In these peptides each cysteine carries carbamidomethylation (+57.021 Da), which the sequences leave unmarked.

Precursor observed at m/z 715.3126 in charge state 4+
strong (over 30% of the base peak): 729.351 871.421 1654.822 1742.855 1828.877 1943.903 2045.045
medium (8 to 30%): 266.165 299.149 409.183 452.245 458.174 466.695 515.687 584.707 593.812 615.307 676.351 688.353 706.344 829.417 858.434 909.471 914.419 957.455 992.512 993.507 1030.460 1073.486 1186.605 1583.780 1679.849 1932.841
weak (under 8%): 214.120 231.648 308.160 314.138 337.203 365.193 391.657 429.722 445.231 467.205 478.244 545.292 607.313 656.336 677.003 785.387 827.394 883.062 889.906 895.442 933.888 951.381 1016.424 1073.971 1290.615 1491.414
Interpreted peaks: 266.165: y2; 452.245: y3; 615.307: y4; 308.160: y4++; 729.351: y5; 957.455: y7; 1583.780: y12; 1654.822: y13; 871.421: y14++; 1828.877: y15; 1943.903: y16; 1073.486: y18++; 445.231: b4; 458.174: b8++; 515.687: b9++; 951.381: b17++; 299.149: y4-H2O++; 391.657: b7-H2O++; 409.183: b8-H3PO4++; 466.695: b9-H3PO4++; 1932.841: b18-H3PO4; 214.120: internal-VN
ID: IGHHS(ph)TSDDSSAYR(+6)SVDEVNYWDK(+4)
Confidence: 0.65
Other candidates: IGHHST(ph)SDDSSAYR(+6)SVDEVNYWDK(+4) (confidence 0.20); IGHHSTS(ph)DDSSAYR(+6)SVDEVNYWDK(+4) (confidence 0.10)
These differ only in where the modification sits.
Observed mass: 2857.221 Da

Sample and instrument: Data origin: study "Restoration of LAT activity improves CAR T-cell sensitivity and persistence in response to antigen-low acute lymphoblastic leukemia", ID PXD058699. Species of origin: Homo sapiens. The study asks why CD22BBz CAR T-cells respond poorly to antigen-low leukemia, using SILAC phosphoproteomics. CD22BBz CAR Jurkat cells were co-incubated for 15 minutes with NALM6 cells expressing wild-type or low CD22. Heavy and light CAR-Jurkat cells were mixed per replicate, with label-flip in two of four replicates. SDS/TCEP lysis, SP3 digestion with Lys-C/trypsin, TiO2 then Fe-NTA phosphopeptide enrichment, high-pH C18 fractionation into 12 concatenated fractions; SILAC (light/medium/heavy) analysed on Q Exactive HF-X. The protease used was trypsin. Mass spectrometer used: Q Exactive HF-X. Fragments with a clear isotope pattern were recalculated as singly charged ions.